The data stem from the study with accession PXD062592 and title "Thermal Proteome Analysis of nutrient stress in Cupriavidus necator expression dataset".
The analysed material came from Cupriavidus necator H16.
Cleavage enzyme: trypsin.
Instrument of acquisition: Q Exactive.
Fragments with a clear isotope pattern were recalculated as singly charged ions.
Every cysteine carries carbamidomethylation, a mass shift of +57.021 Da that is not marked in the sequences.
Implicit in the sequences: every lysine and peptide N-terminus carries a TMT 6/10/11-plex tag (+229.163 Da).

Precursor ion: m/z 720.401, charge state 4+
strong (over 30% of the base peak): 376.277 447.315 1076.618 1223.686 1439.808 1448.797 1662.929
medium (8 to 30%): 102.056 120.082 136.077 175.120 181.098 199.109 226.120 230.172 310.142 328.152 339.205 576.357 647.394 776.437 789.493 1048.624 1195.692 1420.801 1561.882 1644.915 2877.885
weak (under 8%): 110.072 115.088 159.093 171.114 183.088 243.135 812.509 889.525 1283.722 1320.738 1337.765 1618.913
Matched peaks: 102.06 -> Imm-E, 120.08 -> Imm-F, 159.09 -> Imm-W, 171.11 -> internal-TP-CO, 181.10 -> internal-TP-H2O, 199.11 -> internal-TP, 226.12 -> internal-PQ, 230.17 -> cleaved tag, 243.14 -> internal-EL, 310.14 -> internal-PTE-H2O, 328.15 -> internal-PTE, 339.21 -> internal-PQL, 376.28 -> y1, 447.32 -> y2, 576.36 -> y3, 647.39 -> y4, 776.44 -> y5, 789.49 -> b3, 889.53 -> y6, 1048.62 -> a5, 1076.62 -> b5, 1195.69 -> a6, 1223.69 -> b6, 1320.74 -> b7, 1420.80 -> a8, 1448.80 -> b8, 1561.88 -> b9, 1644.92 -> b10-H2O, 1662.93 -> b10
Proposed peptide: KSDTWFPQLTPTELEAEAK [0.99]
Molecular formula: C123[13C]12H211N26[15N]3O39; Calculated monoisotopic mass: 2877.5733 Da; Intensity explained: 84%; Bonds covered: 13 of 18